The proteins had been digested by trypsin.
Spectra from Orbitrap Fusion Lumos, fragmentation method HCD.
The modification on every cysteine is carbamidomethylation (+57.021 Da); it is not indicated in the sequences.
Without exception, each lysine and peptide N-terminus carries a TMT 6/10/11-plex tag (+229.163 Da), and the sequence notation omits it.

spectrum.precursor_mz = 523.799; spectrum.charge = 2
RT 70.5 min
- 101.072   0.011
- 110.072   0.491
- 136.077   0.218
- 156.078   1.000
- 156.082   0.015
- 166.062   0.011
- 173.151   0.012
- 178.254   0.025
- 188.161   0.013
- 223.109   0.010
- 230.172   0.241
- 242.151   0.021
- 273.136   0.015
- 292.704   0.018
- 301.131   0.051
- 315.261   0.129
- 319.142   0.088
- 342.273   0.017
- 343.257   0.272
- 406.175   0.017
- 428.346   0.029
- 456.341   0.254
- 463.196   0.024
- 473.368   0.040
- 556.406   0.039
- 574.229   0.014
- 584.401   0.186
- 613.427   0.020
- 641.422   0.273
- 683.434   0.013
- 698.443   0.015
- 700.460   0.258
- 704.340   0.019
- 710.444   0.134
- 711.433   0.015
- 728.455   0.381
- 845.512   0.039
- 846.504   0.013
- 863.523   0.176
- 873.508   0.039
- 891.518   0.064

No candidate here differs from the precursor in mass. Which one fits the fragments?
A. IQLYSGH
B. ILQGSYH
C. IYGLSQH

B

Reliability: 99%
Fragment matches:
  156.078 y_1
  110.072 imm H
  728.455 b_5
  641.422 b_4
  343.257 b_1
  700.460 a_5
  456.341 b_2
  230.172 tag ion
  136.077 imm Y
  584.401 b_3
  863.523 a_6
  710.444 b_5-H2O
  315.261 a_1
  319.142 y_2
  891.518 b_6
  301.131 y_2-H2O
  556.406 a_3
  873.508 b_6-H2O
  428.346 a_2
  463.196 y_4
  242.151 internal LQ
  613.427 a_4
  704.340 y_6
  406.175 y_3
  711.433 b_5-NH3
  574.229 y_5-NH3
  101.072 imm Q